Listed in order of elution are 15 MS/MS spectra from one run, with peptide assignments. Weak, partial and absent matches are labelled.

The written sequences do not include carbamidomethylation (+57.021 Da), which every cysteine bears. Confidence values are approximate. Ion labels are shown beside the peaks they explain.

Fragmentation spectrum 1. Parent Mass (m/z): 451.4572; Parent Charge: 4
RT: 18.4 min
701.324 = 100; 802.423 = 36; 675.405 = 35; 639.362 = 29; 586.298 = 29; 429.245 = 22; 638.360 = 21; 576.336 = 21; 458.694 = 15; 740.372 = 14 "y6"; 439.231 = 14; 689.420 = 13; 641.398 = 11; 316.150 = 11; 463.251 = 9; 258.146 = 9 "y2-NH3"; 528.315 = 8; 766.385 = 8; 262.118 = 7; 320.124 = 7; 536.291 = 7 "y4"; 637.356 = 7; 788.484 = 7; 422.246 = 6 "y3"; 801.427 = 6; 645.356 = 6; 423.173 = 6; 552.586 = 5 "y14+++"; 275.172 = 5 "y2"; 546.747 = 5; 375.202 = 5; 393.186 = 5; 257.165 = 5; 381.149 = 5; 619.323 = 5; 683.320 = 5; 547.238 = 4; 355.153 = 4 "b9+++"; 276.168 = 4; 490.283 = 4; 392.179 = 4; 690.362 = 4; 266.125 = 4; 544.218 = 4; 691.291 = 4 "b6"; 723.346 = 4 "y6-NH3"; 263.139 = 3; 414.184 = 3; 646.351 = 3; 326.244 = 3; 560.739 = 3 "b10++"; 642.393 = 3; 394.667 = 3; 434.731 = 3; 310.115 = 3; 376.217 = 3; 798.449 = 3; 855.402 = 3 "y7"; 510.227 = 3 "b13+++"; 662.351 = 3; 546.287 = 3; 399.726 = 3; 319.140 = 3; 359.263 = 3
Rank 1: FAGHDYKEN[Deamidated]GFNFQK, probability 0.85
Mods: deamidation on N9
Formula: C83H111N21O25
Cleavages seen: 8 of 14

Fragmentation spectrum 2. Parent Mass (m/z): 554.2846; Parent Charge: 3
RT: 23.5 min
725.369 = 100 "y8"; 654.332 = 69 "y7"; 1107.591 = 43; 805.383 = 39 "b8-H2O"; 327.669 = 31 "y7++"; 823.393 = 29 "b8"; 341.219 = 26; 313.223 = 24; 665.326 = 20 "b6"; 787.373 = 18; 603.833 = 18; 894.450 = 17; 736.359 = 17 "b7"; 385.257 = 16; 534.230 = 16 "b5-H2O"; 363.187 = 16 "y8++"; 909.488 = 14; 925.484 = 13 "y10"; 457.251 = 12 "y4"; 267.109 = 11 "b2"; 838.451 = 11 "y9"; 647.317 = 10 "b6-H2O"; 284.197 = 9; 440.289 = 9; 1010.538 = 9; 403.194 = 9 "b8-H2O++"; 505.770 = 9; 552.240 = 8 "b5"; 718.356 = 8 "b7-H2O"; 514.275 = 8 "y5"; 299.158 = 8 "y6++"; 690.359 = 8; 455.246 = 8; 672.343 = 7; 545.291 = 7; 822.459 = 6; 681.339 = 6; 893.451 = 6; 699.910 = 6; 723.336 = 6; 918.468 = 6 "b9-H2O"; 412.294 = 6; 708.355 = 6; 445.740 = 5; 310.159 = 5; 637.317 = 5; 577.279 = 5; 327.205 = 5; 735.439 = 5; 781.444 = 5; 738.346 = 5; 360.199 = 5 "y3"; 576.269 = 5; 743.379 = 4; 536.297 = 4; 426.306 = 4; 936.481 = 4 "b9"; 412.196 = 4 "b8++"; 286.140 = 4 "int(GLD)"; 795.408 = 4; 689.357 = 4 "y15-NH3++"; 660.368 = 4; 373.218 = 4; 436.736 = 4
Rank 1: EHGLDLASIAGT[Dehydrated]GPQGR, probability 0.90
Mods: dehydration on T12
Formula: C70H113N23O24
Cleavages seen: 11 of 16

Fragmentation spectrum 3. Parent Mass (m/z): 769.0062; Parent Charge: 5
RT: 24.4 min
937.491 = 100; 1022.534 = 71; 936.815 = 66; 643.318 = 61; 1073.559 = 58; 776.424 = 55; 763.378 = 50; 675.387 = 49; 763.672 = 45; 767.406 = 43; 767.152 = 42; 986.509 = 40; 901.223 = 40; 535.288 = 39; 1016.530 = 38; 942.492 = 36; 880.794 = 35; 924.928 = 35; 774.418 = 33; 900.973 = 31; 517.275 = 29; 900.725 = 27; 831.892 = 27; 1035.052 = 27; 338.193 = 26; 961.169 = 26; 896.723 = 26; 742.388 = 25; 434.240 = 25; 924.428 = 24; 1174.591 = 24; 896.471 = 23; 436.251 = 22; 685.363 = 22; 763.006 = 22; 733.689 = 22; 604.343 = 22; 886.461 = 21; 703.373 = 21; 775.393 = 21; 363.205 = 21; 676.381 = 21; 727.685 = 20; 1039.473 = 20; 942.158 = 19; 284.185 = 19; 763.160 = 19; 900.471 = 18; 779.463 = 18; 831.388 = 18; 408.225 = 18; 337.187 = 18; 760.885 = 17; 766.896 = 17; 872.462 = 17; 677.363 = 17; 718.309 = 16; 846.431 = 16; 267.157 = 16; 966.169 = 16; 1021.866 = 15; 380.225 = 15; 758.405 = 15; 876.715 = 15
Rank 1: unassigned

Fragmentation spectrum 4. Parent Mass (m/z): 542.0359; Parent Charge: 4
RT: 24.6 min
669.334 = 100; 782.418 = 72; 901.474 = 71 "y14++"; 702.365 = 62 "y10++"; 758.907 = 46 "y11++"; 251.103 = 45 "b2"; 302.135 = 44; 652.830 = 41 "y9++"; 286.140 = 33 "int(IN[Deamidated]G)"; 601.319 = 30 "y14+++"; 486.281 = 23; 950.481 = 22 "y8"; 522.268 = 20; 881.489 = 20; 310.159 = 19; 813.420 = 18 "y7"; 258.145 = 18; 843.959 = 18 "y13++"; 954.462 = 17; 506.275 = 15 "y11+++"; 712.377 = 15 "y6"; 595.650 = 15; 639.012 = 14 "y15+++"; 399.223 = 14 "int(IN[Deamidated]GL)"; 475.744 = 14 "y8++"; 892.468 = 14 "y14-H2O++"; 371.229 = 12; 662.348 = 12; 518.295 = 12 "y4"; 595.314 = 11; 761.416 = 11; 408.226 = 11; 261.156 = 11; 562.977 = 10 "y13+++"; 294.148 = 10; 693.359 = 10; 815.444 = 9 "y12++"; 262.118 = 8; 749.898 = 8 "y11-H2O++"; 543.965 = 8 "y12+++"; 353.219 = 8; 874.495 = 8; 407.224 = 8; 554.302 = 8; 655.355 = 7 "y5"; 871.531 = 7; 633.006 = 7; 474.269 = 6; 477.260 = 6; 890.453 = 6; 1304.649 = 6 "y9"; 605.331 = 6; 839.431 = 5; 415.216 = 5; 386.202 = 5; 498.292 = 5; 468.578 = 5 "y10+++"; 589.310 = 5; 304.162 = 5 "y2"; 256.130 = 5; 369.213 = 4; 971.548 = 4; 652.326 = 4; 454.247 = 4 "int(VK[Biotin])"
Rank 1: SYIN[Deamidated]GLIVK[Biotin]HTGHTIER, probability 0.90
Mods: deamidation on N4 and biotinylation on K9
Formula: C96H153N27O28S
Cleavages seen: 13 of 16

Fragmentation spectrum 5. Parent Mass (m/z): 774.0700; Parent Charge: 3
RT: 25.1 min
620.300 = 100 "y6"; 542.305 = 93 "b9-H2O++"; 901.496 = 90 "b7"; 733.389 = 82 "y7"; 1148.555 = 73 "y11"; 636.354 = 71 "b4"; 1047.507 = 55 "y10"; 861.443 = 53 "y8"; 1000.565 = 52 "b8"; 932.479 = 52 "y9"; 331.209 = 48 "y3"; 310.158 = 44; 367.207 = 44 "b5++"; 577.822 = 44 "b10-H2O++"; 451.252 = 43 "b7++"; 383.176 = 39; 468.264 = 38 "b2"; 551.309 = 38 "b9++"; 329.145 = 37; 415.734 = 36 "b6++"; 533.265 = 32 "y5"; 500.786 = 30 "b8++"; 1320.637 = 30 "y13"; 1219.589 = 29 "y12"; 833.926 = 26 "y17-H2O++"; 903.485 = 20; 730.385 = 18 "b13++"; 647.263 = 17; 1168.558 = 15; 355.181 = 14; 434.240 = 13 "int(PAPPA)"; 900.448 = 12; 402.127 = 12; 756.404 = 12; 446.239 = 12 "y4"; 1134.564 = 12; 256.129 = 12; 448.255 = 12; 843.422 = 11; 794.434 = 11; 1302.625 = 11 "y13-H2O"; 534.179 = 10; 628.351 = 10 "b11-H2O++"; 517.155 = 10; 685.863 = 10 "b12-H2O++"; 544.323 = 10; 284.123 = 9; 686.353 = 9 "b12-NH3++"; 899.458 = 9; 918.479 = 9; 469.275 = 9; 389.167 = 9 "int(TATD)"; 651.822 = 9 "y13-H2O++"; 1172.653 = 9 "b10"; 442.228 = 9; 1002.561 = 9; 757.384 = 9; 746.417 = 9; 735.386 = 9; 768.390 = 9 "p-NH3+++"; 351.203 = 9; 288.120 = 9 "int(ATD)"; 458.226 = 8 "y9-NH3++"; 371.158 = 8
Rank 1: IK[Biotin]PAPPAVTATDAQLSSDGVR, probability 0.55

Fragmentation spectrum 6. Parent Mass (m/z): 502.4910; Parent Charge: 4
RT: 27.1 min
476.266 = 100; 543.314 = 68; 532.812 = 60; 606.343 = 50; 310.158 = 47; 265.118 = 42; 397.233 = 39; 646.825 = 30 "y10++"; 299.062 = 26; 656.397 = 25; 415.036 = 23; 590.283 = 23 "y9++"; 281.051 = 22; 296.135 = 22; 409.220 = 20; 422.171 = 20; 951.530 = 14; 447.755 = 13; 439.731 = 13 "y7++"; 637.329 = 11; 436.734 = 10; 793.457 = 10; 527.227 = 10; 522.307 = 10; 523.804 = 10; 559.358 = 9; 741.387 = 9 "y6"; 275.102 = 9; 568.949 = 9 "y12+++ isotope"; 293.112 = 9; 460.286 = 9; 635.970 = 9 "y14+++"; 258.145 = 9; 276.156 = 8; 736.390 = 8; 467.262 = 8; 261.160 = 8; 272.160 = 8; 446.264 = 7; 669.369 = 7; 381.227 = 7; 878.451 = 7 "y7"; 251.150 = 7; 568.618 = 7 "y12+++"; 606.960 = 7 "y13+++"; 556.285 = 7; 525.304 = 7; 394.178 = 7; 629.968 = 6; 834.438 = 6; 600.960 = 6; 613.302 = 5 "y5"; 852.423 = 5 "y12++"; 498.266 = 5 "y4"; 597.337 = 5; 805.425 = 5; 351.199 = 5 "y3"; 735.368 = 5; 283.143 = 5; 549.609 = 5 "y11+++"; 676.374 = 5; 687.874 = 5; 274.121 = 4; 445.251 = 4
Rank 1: TSDGK[Biotin]IDWHKDFFGK, probability 0.40

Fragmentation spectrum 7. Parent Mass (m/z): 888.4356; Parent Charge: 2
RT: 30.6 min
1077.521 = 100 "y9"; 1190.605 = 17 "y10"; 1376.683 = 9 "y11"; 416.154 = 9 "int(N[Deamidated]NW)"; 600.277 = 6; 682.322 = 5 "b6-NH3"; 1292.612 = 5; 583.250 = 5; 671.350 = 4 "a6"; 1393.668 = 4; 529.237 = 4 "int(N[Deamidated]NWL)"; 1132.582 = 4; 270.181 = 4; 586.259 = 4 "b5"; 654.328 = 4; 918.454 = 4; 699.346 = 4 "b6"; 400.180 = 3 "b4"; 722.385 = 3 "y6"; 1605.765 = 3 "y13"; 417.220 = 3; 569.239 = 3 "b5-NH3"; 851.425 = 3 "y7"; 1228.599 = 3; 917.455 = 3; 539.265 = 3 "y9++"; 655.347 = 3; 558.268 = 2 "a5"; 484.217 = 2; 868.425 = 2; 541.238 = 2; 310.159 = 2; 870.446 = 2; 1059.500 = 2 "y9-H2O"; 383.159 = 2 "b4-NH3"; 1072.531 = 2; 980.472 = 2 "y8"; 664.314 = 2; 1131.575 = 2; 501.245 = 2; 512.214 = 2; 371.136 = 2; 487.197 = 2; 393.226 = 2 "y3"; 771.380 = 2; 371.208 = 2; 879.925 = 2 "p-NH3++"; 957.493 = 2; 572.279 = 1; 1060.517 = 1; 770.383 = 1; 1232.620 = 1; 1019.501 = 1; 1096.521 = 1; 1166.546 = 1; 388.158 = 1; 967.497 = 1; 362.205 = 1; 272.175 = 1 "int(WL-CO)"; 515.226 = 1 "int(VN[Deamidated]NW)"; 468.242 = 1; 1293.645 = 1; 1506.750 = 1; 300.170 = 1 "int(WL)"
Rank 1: AVN[Deamidated]NWLPEETVEAFR, probability 0.60; AVNN[Deamidated]WLPEETVEAFR, probability 0.40

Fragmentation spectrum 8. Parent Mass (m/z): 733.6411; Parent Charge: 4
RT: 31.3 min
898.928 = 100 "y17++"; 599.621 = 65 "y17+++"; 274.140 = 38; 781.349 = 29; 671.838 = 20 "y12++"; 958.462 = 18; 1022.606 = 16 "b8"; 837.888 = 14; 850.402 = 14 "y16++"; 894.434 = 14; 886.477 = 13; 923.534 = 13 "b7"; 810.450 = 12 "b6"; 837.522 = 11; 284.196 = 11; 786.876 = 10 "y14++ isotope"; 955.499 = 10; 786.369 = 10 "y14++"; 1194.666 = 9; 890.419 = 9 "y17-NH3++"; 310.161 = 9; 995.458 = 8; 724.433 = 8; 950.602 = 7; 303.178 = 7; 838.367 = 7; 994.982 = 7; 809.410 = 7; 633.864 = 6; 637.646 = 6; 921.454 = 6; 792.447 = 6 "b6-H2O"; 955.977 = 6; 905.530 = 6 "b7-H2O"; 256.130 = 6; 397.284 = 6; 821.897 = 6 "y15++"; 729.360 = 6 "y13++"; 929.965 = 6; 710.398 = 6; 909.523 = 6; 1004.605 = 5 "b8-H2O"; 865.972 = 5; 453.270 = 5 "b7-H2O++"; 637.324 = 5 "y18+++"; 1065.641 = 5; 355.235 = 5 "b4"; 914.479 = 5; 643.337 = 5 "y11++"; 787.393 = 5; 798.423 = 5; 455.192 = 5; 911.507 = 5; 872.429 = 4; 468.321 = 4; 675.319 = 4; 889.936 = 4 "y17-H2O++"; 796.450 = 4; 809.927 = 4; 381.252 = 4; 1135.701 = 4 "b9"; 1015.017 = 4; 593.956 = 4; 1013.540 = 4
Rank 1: IIAGK[Biotin]TLVIPGANDGFEANAPRPMPR, probability 0.40

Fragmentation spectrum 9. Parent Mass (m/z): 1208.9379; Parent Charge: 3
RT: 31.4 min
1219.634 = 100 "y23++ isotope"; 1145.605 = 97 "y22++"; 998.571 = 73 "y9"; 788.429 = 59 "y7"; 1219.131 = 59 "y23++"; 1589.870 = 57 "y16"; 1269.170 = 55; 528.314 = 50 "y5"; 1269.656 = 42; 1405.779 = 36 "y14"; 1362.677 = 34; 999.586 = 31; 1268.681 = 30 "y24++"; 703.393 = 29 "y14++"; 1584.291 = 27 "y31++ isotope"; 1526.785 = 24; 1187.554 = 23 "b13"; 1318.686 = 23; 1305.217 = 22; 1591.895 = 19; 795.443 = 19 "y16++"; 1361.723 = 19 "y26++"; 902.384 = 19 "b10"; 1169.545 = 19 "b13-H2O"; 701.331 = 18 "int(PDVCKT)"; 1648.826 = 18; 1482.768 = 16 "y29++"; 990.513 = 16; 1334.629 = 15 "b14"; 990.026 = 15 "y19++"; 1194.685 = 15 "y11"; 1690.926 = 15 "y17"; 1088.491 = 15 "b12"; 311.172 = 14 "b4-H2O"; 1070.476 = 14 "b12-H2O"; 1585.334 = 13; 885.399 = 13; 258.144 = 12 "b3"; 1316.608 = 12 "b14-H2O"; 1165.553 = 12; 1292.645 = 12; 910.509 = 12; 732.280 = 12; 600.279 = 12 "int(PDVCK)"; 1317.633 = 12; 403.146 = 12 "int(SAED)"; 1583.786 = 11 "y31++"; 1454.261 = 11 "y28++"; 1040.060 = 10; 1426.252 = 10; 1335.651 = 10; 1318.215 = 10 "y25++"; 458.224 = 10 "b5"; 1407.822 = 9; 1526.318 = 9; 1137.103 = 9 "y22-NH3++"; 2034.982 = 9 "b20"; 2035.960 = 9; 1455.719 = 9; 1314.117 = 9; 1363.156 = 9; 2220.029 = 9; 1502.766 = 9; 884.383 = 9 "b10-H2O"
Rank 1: GISAEDSGGQSVVFPDVCKTPSPGGPVPLPYPNLGK at M+1, probability 0.90
Mods: only the fixed ones
Formula: C161H251N41O52S
Cleavages seen: 17 of 35

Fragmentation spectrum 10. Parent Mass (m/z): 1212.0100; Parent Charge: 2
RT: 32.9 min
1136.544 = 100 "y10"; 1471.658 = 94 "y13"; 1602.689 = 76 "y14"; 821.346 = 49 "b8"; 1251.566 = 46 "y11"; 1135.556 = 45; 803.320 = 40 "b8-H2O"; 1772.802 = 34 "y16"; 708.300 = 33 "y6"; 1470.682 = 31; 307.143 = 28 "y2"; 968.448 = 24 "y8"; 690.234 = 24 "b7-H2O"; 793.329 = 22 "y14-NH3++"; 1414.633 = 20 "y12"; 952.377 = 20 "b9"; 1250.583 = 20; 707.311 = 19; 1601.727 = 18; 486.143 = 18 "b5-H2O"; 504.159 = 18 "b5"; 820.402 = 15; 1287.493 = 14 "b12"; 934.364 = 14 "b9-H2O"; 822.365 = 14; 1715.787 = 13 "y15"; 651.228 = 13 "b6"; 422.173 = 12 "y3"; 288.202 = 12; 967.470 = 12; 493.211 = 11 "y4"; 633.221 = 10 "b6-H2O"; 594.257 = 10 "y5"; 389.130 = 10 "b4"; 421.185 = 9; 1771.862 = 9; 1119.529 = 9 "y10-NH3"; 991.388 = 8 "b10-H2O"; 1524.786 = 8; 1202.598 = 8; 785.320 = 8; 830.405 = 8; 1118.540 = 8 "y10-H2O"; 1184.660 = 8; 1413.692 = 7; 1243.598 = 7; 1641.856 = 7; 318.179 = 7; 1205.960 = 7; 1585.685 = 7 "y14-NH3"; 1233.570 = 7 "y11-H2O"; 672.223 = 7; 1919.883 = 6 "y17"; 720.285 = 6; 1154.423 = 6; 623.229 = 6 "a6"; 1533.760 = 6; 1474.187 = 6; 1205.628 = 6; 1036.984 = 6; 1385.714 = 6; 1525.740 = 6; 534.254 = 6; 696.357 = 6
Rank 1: TGDDDFGLMGYDPAFLNTAN[Deamidated]CK, probability 0.98
Mods: deamidation on N20
Formula: C104H151N25O38S2
Cleavages seen: 15 of 21

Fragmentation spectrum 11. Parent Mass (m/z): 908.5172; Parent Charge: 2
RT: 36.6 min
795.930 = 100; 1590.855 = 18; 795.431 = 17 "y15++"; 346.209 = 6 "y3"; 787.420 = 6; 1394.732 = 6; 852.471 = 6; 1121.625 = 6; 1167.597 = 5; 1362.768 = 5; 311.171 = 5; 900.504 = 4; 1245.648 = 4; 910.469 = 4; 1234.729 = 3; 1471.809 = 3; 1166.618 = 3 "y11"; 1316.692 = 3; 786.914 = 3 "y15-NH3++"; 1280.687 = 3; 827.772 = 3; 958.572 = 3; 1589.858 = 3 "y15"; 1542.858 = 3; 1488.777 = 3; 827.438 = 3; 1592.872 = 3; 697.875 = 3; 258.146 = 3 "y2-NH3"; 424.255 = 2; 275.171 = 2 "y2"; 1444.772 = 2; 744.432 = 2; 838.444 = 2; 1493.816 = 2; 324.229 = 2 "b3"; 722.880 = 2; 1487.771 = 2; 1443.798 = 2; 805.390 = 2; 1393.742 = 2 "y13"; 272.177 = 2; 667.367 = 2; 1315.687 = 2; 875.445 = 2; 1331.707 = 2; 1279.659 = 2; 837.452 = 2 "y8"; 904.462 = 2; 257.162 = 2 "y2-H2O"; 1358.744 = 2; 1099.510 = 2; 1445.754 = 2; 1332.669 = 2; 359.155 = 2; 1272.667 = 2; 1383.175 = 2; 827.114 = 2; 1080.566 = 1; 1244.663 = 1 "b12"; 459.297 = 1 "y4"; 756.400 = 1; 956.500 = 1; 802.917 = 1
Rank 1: IIPVNLSELGGELIAQK plus a sodium ion in place of a proton (+21.982 Da), site not determined, probability 0.90

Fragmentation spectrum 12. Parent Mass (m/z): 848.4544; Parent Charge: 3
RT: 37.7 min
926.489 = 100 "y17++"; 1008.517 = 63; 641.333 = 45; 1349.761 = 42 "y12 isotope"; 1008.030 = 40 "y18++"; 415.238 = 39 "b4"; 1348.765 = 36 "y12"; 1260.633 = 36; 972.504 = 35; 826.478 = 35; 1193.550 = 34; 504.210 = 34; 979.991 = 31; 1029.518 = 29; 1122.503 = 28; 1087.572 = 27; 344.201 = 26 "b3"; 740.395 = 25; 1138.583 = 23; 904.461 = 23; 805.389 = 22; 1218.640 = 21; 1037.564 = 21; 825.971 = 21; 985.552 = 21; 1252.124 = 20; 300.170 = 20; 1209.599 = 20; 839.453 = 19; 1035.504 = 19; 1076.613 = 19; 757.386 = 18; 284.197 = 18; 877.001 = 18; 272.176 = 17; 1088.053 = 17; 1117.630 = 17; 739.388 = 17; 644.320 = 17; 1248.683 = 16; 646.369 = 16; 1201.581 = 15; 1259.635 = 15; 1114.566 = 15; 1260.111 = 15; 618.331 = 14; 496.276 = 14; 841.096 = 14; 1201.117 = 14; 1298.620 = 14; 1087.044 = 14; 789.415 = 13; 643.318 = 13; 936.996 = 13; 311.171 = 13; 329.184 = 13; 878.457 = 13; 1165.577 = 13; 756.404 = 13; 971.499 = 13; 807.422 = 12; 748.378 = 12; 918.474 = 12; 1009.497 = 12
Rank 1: MLVAIYPGSFDPLTNGHLSLIQR at M+1, probability 0.60

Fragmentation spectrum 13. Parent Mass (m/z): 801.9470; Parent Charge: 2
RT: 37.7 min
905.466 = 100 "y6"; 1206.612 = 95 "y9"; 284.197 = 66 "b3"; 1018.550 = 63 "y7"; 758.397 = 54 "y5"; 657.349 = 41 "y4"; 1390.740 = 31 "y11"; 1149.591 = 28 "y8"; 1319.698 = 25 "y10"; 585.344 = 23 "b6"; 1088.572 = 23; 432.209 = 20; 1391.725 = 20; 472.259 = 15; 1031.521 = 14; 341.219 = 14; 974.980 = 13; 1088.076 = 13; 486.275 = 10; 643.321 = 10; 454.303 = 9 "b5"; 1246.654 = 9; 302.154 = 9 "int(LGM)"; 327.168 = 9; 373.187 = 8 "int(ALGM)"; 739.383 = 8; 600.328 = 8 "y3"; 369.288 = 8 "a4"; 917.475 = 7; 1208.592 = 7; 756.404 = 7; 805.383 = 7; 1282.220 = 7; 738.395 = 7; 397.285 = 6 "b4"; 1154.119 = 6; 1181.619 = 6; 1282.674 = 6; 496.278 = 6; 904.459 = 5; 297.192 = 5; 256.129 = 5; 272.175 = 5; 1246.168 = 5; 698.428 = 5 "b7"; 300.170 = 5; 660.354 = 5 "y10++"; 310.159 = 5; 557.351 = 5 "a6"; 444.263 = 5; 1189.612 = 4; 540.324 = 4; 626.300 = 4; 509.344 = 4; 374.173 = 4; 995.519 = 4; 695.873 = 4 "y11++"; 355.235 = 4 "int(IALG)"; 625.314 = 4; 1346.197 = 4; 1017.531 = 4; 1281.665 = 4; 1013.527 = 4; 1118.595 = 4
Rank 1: VIALGMLFTGK[Biotin]AR, probability 0.90
Mods: biotinylation on K11
Formula: C73H123N19O17S2
Cleavages seen: 9 of 12

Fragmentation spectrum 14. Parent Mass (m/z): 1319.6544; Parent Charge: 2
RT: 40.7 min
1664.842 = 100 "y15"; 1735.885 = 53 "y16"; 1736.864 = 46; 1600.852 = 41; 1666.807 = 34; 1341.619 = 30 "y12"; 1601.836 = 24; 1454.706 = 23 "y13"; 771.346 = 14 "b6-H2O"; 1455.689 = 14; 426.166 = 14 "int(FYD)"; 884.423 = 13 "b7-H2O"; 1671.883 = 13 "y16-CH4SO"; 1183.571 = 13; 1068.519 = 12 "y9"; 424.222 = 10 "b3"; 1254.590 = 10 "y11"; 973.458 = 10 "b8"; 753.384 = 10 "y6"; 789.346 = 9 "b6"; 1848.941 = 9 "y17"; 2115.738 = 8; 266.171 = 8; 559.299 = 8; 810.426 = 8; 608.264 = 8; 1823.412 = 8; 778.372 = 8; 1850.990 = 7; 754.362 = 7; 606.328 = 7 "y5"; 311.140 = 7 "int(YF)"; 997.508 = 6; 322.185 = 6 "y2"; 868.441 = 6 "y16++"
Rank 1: LYFYDSIAPILSADSIDM[Oxidation]NVAFR at M+1, probability 0.99
Mods: oxidation on M18
Formula: C121H181N27O37S
Cleavages seen: 11 of 22

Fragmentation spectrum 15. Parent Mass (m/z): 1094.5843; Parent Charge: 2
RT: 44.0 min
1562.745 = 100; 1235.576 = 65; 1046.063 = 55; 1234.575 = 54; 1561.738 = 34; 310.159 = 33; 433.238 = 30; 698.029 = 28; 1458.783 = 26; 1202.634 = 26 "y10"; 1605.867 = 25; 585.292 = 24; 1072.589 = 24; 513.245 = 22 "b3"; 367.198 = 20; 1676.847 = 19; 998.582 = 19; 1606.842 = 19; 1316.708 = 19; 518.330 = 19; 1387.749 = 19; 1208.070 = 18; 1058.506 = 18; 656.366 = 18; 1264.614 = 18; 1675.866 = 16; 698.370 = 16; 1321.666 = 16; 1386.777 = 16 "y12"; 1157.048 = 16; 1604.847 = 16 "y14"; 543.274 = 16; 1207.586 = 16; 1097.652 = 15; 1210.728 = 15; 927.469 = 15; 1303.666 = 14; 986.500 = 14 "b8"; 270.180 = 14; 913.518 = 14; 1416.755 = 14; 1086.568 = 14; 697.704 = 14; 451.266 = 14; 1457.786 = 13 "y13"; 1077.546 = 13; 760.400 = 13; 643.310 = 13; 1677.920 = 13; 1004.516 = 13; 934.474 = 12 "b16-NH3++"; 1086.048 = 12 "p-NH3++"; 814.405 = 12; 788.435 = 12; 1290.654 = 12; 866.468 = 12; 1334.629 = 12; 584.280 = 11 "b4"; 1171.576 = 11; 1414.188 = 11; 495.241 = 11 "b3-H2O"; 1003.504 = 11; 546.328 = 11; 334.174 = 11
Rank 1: ASK[Biotin]AFAAIMNVSQLLLER, probability 0.35

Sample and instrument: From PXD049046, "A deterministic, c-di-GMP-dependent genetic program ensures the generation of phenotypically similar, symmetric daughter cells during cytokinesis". The sample was obtained from Myxococcus xanthus. Conditions of this sample: material: cells; treatment: biotin 100 µM and cephalexin 35 µg/ml; time: 4 h; medium: 1% CTT liquid medium; extract: streptavidin enrichment of biotinylated proteins, on-bead tryptic digest. Digestion: trypsin. Acquisition details: instrument Orbitrap Exploris 480, fragmentation HCD.